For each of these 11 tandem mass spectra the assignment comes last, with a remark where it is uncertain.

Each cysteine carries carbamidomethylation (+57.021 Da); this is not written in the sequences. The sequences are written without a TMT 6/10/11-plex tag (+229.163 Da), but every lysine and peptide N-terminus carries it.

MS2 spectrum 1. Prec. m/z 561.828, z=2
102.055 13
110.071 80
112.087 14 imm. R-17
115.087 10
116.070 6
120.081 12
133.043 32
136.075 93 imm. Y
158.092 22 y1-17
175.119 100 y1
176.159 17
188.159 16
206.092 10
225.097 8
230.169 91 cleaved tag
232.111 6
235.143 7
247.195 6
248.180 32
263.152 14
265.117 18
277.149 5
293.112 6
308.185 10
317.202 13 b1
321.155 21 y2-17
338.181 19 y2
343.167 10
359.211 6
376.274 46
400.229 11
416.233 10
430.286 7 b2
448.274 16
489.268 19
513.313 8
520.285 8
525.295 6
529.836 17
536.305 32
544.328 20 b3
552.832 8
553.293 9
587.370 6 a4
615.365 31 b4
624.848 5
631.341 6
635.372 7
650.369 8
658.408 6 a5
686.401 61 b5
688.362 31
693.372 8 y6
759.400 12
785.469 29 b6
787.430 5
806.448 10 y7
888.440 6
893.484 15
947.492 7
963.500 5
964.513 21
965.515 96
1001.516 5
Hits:
#1 SLNAAVYR, 0.95
Molecular formula: C47[13C]4H84N13[15N]O14
Calculated mass: 1121.6396 Da
Residues the ladder does not order: none

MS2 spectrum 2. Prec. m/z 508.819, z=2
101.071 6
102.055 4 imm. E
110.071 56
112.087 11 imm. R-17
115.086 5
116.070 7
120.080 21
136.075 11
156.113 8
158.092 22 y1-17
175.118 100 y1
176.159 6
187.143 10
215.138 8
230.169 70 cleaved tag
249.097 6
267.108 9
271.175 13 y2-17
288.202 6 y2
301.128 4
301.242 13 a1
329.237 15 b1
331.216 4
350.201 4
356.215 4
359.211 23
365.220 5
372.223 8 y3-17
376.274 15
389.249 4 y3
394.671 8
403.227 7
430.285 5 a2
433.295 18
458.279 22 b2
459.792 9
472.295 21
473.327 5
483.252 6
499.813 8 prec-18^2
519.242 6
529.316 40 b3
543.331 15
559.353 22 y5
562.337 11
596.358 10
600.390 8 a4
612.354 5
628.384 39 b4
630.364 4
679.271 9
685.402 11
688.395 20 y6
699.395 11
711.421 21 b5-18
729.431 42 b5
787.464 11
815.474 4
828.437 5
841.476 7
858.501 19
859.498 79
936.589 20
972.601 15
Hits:
#1 VEAVTLR, 0.85
Molecular formula: C42[13C]4H82N11[15N]O13
Calculated mass: 1015.6229 Da
Residues the ladder does not order: none

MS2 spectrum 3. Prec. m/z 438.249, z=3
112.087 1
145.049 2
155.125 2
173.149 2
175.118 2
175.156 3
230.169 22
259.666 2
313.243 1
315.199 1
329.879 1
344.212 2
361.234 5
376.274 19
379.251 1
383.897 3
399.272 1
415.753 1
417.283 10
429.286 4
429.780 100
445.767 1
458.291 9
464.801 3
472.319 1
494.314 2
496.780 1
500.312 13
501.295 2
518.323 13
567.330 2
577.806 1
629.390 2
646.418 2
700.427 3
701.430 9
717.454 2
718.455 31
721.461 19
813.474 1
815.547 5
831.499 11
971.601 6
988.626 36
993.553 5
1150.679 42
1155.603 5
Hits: unassigned

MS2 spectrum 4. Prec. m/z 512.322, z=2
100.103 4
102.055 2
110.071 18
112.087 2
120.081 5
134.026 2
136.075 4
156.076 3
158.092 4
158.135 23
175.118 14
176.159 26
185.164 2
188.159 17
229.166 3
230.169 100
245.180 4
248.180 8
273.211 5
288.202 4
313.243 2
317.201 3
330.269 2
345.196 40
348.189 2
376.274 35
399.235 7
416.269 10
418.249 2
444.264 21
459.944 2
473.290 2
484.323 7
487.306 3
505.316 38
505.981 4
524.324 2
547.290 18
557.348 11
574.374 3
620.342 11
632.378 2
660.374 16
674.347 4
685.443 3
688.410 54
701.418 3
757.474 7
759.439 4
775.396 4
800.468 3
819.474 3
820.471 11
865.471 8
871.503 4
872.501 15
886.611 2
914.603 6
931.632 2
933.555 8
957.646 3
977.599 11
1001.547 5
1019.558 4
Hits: no peptide assigned

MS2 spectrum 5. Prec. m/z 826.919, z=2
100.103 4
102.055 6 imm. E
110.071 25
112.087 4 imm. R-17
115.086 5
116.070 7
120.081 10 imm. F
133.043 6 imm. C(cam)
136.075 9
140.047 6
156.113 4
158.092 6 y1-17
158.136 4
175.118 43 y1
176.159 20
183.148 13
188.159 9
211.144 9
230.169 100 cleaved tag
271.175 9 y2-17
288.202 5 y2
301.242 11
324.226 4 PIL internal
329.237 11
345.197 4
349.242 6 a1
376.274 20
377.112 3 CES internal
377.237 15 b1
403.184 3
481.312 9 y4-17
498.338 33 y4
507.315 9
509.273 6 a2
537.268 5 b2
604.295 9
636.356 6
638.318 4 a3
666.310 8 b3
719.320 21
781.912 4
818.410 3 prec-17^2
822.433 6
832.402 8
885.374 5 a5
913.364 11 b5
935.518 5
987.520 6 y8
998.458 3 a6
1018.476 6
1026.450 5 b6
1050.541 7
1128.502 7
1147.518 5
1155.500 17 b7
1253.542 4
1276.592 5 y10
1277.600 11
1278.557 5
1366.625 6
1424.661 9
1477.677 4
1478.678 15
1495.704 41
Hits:
#1 FCESCLEPILR, 0.95
Molecular formula: C69[13C]4H118N17[15N]O21S2
Calculated mass: 1651.8265 Da
Residues the ladder does not order: S4-C5, P8-I9

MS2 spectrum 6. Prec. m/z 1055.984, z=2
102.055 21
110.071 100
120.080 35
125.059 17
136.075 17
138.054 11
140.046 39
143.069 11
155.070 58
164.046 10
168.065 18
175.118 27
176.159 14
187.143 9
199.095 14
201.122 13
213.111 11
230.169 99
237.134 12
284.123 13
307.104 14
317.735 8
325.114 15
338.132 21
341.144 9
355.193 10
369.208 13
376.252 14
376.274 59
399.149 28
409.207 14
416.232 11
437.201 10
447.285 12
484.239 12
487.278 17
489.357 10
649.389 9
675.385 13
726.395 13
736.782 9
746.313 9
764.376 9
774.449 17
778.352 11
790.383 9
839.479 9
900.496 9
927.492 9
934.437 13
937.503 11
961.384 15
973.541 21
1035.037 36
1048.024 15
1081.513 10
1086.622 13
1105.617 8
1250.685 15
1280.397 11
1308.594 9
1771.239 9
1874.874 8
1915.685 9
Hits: none found

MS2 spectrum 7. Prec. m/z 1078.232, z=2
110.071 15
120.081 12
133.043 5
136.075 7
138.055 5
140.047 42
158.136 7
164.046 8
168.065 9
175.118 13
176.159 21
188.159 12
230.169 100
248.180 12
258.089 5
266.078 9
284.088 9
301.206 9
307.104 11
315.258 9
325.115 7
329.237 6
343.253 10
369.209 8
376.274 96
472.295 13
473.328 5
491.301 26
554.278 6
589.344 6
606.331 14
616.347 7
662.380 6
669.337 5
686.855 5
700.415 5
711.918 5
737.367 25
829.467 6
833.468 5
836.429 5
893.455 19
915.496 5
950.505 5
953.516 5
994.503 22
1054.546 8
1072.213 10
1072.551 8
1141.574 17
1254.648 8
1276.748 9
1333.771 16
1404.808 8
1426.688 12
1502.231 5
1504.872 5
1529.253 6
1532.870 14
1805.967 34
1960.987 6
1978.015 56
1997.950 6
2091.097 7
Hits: none found

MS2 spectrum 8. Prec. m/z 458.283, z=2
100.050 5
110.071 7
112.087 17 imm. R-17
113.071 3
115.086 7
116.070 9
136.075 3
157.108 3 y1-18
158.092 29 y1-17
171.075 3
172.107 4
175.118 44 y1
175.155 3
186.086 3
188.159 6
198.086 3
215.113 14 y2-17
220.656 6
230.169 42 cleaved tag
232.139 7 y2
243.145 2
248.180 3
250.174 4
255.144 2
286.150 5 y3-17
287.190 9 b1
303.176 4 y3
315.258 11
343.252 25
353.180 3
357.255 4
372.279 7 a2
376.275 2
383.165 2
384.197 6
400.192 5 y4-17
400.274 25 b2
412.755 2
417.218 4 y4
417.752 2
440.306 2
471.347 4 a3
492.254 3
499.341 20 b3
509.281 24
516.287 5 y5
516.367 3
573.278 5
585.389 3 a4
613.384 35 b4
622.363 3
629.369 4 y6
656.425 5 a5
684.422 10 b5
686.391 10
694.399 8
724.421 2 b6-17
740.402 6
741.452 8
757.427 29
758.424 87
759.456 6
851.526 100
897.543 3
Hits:
#1 GLVNAGR, 0.95
Molecular formula: C36[13C]4H71N12[15N]O11
Calculated mass: 914.5501 Da
Residues the ladder does not order: none

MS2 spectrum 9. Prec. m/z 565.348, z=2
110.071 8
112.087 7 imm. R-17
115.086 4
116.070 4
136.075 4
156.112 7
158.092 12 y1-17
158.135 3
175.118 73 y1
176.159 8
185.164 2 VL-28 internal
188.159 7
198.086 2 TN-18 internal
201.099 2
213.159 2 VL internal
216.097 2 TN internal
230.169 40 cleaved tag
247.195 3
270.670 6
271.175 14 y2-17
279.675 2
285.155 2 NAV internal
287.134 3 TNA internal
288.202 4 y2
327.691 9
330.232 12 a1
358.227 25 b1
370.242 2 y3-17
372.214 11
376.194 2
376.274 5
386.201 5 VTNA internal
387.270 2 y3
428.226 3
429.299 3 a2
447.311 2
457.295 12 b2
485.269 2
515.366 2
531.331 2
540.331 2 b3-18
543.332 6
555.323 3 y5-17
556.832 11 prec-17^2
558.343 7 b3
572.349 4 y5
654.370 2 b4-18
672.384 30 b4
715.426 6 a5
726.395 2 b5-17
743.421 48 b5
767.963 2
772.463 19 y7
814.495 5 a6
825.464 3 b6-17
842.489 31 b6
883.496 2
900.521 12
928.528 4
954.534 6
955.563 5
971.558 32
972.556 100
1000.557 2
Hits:
#1 QVTNAVLR, 0.95
Molecular formula: C46[13C]4H89N14[15N]O14
Calculated mass: 1128.6818 Da
Residues the ladder does not order: none

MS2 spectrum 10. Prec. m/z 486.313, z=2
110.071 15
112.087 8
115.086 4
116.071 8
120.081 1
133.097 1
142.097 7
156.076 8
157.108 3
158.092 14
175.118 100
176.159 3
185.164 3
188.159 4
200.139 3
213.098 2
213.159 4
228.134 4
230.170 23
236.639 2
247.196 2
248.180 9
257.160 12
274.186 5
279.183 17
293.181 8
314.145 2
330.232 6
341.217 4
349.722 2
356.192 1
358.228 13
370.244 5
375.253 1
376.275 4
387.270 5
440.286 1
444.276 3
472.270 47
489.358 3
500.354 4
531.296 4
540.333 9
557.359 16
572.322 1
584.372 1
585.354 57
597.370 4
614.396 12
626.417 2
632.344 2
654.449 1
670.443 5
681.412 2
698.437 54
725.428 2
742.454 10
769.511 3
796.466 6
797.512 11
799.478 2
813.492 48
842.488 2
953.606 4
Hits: not identified

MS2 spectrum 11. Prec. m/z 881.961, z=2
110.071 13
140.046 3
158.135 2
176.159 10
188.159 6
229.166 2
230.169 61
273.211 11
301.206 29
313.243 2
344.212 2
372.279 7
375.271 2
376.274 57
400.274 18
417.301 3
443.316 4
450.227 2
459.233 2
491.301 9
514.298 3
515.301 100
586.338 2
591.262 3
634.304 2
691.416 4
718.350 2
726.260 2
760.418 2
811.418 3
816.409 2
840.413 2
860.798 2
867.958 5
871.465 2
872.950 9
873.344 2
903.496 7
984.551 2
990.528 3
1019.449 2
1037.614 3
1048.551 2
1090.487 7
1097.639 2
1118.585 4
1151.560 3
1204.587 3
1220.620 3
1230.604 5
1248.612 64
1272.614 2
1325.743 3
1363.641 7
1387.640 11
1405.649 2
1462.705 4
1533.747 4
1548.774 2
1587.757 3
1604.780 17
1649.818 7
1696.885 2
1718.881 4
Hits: unassigned

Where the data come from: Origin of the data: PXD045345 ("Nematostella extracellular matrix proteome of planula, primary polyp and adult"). The sample under study is from Nematostella vectensis. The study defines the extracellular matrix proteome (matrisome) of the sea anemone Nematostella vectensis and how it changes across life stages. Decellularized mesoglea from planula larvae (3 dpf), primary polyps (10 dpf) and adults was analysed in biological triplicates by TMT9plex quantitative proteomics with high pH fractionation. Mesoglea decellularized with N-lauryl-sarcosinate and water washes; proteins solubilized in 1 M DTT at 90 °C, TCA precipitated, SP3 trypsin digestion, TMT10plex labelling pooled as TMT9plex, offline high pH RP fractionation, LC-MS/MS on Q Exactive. Proteolysis: trypsin. Instrument for these spectra: Q Exactive.